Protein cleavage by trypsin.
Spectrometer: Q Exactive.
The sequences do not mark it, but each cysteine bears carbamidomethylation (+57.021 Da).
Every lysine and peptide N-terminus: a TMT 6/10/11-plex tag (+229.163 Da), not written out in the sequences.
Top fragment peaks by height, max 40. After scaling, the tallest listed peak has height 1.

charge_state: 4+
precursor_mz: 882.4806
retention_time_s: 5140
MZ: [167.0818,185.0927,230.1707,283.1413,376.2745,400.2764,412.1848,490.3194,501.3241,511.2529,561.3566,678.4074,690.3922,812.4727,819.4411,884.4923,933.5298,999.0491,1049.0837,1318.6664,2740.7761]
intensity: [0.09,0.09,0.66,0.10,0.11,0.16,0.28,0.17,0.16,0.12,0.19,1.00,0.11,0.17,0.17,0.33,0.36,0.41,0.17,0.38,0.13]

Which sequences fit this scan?
- VATPVDWKPGQEVMVIPSLSDEEANK (high, 99%)

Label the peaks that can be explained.
167.0818 → internal-PS-H2O
185.0927 → internal-PS
230.1707 → whole tag
283.1413 → internal-PGQ
376.2745 → y1
400.2764 → b2
412.1848 → internal-PGQE
490.3194 → y2
501.3241 → b3
511.2529 → y7^2+
561.3566 → y3
678.4074 → b8^2+
690.3922 → y4
812.4727 → b6
819.4411 → y5
933.5298 → b13^2+
999.0491 → b14^2+
1318.6664 → y10

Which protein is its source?
Peroxiredoxin-6 (prdx6, Q6PBK9), residues 174 to 199.

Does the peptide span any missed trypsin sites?
Zero missed sites.